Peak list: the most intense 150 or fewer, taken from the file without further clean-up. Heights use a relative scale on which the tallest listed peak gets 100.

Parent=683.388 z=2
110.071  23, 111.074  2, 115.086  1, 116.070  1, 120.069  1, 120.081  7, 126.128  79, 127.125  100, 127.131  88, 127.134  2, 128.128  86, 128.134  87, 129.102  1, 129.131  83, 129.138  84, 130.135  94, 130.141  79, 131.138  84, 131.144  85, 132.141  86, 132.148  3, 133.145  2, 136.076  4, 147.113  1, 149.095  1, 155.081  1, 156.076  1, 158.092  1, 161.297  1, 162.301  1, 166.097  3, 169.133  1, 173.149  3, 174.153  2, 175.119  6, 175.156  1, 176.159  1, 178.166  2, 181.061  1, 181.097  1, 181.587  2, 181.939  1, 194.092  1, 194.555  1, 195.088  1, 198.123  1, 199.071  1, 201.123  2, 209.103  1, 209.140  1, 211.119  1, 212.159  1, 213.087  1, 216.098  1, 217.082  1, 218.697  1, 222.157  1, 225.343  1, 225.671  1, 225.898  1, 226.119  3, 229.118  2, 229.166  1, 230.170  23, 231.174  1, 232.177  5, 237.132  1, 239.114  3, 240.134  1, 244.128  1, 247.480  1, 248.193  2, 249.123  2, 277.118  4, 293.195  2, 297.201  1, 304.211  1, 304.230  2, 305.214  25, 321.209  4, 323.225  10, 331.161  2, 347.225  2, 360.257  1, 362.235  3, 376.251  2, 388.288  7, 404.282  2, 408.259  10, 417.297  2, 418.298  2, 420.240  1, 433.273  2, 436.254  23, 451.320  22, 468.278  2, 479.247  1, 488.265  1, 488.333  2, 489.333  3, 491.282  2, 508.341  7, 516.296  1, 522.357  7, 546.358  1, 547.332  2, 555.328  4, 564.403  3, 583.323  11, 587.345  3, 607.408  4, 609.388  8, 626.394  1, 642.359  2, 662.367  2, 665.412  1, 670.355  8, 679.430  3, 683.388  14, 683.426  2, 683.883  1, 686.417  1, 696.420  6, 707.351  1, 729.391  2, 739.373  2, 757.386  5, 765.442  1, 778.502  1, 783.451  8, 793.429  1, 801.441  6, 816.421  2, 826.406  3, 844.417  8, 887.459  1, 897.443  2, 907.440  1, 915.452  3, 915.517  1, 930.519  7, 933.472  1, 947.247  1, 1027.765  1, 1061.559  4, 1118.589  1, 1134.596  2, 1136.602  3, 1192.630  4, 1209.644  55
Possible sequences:
1. (tmtpro)-MFSSSAK(tmtpro), confident
Modifications: a TMTpro tag on the N-terminus and a TMTpro tag on K7 | Theoretical neutral mass: 1364.7619 Da | Bonds covered: 6 of 6 | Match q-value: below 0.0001 | Stretches of unproven order: none
Annotation: F immonium (120.08) | reporter (126.13) | reporter (127.13) | reporter (127.13) | reporter (127.13) | reporter (128.13) | reporter (128.13) | reporter (129.13) | reporter (129.14) | reporter (130.14) | reporter (130.14) | reporter (131.14) | reporter (131.14) | reporter (132.14) | reporter (132.15) | reporter (133.15) | whole tag (305.21) | a1+ (408.26) | b1+ (436.25) | y1+ (451.32) | y2+ (522.36) | a2+ (555.33) | b2+ (583.32) | y3+ (609.39) | a3+ (642.36) | b3+ (670.36) | p++ (683.39) | y4+ (696.42) | a4+ (729.39) | b4-H2O+ (739.37) | b4+ (757.39) | y5-H2O+ (765.44) | y5+ (783.45) | a5+ (816.42) | b5-H2O+ (826.41) | b5+ (844.42) | a6+ (887.46) | b6-H2O+ (897.44) | b6+ (915.45) | y6+ (930.52)

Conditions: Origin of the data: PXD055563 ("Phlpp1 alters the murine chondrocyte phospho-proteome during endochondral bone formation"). Sample species: Mus musculus. Digestion of the proteins employed trypsin. Measured on Orbitrap Fusion Lumos.